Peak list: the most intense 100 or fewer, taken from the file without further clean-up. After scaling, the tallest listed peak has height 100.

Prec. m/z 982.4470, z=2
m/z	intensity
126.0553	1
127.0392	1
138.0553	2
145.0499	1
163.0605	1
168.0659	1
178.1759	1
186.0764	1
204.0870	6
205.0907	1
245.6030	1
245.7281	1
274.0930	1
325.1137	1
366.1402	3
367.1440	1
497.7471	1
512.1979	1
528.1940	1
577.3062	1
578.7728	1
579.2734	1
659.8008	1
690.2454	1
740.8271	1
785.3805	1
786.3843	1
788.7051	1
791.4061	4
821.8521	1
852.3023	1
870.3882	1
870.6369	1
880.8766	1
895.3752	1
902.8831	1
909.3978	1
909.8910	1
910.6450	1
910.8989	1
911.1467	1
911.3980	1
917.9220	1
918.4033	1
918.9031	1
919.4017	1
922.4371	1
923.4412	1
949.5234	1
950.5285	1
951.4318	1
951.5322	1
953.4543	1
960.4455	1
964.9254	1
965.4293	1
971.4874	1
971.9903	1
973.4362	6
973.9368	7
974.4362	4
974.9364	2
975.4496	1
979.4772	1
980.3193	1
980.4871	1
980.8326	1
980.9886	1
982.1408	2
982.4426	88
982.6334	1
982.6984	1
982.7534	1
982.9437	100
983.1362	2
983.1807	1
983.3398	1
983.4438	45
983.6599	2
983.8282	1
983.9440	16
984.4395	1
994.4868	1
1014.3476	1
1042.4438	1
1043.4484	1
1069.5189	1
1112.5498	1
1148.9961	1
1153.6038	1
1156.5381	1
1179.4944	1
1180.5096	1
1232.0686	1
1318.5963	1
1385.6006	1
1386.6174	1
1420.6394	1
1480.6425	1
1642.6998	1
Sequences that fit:
1) EREEQIHFSNDSNSSGK (confidence 99%)
Chemical formula: C79H122N26O33 | Precursor mass error: +6.5 ppm | Matched intensity: 34%
Peak assignments: b_9^2 at 578.7728, b_9^2 13C at 579.2734, b_6 at 785.3805, b_6 13C at 786.3843, b_15^2 at 880.8766, y_9 at 895.3752, b_16^2 at 909.3978, y_16^2 at 917.9220, b_7 at 922.4371, b_7 13C at 923.4412, p-H2O^2 at 973.4362, p-H2O^2 13C at 973.9368, p-H2O^2 13C2 at 974.4362, p-H2O^2 13C3 at 974.9364, p^2 at 982.4426, y_10 at 1042.4438, y_10 13C at 1043.4484, b_9 at 1156.5381, y_11 at 1179.4944, b_11 at 1385.6006, y_13 at 1420.6394

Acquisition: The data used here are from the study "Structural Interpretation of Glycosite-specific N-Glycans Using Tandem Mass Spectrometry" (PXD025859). Sample details: organism: Mus musculus; material: brain; treatment: untreated; extract: MAX glycopeptide enrichment. The digesting enzyme was trypsin. Acquisition details: instrument Orbitrap Fusion Lumos, fragmentation HCD.